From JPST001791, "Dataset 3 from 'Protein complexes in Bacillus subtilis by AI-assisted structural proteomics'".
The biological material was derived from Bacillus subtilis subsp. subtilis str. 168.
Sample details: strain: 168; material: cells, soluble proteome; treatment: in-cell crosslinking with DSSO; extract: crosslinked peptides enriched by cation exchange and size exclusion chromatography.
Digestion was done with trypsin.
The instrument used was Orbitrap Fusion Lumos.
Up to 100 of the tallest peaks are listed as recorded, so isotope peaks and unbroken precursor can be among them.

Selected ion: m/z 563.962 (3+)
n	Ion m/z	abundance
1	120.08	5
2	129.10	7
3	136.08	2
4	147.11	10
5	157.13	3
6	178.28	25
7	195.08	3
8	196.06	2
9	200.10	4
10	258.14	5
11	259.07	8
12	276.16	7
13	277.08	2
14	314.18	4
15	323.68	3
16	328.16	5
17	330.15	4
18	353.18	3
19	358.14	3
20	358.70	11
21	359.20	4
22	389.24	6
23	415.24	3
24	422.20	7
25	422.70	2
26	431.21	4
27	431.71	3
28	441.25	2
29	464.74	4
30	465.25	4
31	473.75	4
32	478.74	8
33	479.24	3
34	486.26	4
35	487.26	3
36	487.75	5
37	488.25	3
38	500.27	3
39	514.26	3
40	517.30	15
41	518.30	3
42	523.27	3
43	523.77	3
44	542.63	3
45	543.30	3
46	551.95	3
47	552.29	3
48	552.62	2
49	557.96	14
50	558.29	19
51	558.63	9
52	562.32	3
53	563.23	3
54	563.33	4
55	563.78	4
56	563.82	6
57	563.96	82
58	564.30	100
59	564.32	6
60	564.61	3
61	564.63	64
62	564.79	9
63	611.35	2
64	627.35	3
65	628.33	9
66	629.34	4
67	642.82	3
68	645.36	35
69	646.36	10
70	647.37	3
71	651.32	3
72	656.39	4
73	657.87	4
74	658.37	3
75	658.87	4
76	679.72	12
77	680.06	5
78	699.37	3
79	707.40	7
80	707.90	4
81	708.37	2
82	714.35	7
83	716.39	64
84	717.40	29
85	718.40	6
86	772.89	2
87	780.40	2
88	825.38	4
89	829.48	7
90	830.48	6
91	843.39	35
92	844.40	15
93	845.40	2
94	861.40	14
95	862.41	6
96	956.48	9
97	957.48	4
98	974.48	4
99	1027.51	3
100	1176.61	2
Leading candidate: EM(+15.99)VKLDEIAQQIEK
Confidence: 99%
Modified residues: oxidation on M2 | Chemical formula: C72H124N18O26S | Share of listed intensity explained: 84% | Species: Bacillus subtilis | Neutral mass: 1688.864 Da | Residues whose order the peaks leave open: E1-M2, K4-E7
Peaks accounted for: y_1-H2O (129.10); y_1 (147.11); int(AQ) (200.10); y_2-H2O (258.14); b_2-H2O (259.07); y_2 (276.16); b_2 (277.08); y_5-H2O++ (314.18); int(AQQ) (328.16); b_3-H2O (358.14); y_6++ (358.70); y_6++ 13C (359.20); y_3 (389.24); y_7++ (415.24); b_7-H2O++ (422.20); b_7-H2O++ 13C (422.70); b_7++ (431.21); b_7++ 13C (431.71); int(IAQQ) (441.25); b_8-H2O++ (478.74); b_8-H2O++ 13C (479.24); int(KLDE) (486.26); int(KLDE) 13C (487.26); b_8++ (487.75); b_8++ 13C (488.25); y_4-NH3 (500.27); b_9-H2O++ (514.26); y_4 (517.30); y_4 13C (518.30); b_9++ (523.27); b_9++ 13C (523.77); p-CH4SO+++ (542.63); p-H2O+++ (557.96); p-H2O+++ 13C (558.29); p-H2O+++ 13C2 (558.63); p+++ (563.96); p+++ 13C (564.30); p+++ 13C2 (564.63); y_5-H2O (627.35); y_5-NH3 (628.33); y_5-NH3 13C (629.34); y_5 (645.36); y_5 13C (646.36); y_5 13C2 (647.37); b_11++ (651.32); y_11++ (657.87); y_11++ 13C (658.37); y_11++ 13C2 (658.87); y_6-NH3 (699.37); y_12++ (707.40); y_12++ 13C (707.90); b_6-H2O (714.35); y_6 (716.39); y_6 13C (717.40); y_6 13C2 (718.40); y_7 (829.48); y_7 13C (830.48); b_7-H2O (843.39); b_7-H2O 13C (844.40); b_7-H2O 13C2 (845.40); b_7 (861.40); b_7 13C (862.41); b_8-H2O (956.48); b_8-H2O 13C (957.48); b_8 (974.48); b_9-H2O (1027.51)